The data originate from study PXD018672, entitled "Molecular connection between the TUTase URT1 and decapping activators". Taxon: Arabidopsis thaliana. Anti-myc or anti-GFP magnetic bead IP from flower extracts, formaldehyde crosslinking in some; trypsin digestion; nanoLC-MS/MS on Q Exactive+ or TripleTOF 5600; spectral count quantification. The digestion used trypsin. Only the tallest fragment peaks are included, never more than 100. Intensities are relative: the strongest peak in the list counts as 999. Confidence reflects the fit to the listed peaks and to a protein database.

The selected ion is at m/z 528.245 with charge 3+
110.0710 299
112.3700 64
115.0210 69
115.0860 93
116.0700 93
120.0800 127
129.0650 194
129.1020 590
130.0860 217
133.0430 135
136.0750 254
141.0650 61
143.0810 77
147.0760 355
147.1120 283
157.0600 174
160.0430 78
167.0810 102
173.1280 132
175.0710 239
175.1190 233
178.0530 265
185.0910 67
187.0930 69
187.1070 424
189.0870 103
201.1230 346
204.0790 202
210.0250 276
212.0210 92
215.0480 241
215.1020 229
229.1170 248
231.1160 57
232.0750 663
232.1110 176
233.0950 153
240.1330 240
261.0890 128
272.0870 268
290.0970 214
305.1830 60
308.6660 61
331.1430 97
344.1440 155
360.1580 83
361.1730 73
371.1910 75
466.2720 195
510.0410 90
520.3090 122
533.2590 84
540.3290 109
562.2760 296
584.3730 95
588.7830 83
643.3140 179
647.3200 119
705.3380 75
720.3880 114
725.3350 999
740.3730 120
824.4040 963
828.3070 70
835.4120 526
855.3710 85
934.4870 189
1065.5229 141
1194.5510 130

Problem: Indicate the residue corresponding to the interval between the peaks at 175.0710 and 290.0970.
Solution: They sit 115.0260 apart, and that matches aspartate (D) (residue mass 115.0269).

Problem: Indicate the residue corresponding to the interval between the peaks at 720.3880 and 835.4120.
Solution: Taking the difference yields 115.0240, in agreement with aspartate (D), residue mass 115.0269.

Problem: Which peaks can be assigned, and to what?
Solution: 129.1020: y1-H2O | 130.0860: y1-NH3 | 147.0760: a2 | 147.1120: y1 | 157.0600: b2-H2O | 175.0710: b2 | 201.1230: y2-NH3 | 272.0870: b3-H2O | 290.0970: b3 | 305.1830: y3 | 344.1440: int. DVE | 360.1580: int. VEM | 520.3090: y5 | 533.2590: y10^2+ | 588.7830: y11-H2O^2+ | 647.3200: y12^2+ | 720.3880: y7 | 835.4120: y8 | 934.4870: y9 | 1065.5229: y10 | 1194.5510: y11

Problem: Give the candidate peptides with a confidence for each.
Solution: SSDVEMVDAEKSSAK
Confidence: 99%
Close rivals: none in contention